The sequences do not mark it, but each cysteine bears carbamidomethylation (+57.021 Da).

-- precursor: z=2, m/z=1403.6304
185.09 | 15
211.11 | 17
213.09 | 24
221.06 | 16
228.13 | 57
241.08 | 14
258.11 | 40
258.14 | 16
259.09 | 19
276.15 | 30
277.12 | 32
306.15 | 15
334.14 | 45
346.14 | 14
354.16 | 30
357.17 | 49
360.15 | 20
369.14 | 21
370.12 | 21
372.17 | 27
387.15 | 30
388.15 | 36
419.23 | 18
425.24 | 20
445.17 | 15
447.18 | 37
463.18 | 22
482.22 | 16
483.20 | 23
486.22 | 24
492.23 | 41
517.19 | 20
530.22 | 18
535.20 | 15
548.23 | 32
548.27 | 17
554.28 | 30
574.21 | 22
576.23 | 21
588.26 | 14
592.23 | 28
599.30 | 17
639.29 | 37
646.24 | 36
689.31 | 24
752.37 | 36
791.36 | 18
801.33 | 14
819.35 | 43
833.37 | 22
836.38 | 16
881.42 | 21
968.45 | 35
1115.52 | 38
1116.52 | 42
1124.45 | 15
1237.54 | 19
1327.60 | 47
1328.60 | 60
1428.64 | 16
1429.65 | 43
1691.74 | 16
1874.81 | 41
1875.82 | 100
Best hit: VQEELM[Dioxidation]GIPSFDTPDFSELFSEEK
Match confidence: 0.90
Modified residues: dioxidation on M6; Chemical formula: C124H184N26O46S; Theoretical neutral mass: 2805.2579 Da; Error: -4.1 ppm; Protein's organism: Flavobacterium johnsoniae
Matched peaks: 211.11 (b(2)-NH3) | 228.13 (b(2)) | 258.14 (y(2)-H2O) | 276.15 (y(2)) | 334.14 (internal LM[Dioxidation]G) | 354.16 (internal EEL-H2O) | 357.17 (b(3)) | 360.15 (internal PDF) | 369.14 (internal QEE-H2O) | 372.17 (internal EEL) | 387.15 (internal QEE) | 447.18 (internal PSFD) | 463.18 (internal ELM[Dioxidation]G) | 486.22 (b(4)) | 492.23 (y(4)) | 535.20 (internal EELM[Dioxidation]) | 548.23 (internal PSFDT) | 576.23 (internal PDFSE) | 599.30 (b(5)) | 639.29 (y(5)) | 689.31 (internal PDFSEL) | 752.37 (y(6)) | 801.33 (b(7)-H2O) | 819.35 (b(7)) | 881.42 (y(7)) | 968.45 (y(8)) | 1115.52 (y(9)) | 1116.52 (b(10)) | 1327.60 (y(11)) | 1328.60 (y(11)+i) | 1428.64 (y(12)) | 1691.74 (b(15)) | 1874.81 (y(16))

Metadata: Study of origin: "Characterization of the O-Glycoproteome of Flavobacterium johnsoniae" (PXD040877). Species sampled: Flavobacterium johnsoniae UW101. Digestion protease: trypsin. Instrument for these spectra: Orbitrap Fusion Lumos.